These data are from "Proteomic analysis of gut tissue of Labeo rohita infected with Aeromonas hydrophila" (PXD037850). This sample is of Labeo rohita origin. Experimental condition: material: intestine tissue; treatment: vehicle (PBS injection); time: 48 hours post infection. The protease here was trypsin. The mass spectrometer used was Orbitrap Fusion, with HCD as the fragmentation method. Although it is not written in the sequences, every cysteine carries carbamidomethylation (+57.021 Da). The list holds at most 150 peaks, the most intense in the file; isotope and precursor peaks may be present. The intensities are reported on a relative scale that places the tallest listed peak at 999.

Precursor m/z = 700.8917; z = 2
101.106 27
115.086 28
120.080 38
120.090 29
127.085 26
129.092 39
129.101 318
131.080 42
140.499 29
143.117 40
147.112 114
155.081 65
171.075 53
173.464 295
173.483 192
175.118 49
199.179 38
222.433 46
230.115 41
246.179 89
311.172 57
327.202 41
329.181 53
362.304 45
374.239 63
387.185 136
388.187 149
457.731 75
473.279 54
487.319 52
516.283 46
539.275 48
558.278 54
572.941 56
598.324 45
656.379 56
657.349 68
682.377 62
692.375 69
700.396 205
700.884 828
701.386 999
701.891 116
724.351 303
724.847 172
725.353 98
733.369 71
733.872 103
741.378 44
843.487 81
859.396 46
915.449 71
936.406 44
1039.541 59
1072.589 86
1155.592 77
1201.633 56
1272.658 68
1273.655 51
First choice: KAESQLQELQVK, 0.99
Chemical formula: C60H105N17O21
Monoisotopic mass: 1399.7671 Da
Error: +1.3 ppm
Backbone bonds with an ion: 8 of 11
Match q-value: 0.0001
Species: Labeo rohita
Neutral mass: 1399.769 Da
Residues whose order the peaks leave open: S4-L6, Q7-E8
Assignments:
  147.11 y1
  246.18 y2
  374.24 y3
  487.32 y4
  1072.59 y9
  1201.63 y10
  1272.66 y11
  329.18 b3
  657.35 b6
  457.73 b8++
  1155.59 b10
  129.10 y1-H2O
  311.17 b3-H2O
  101.11 a1
  692.38 p-NH3++
  700.88 p++
  701.39 p++ iso1
  701.89 p++ iso2
  1273.66 y11 iso1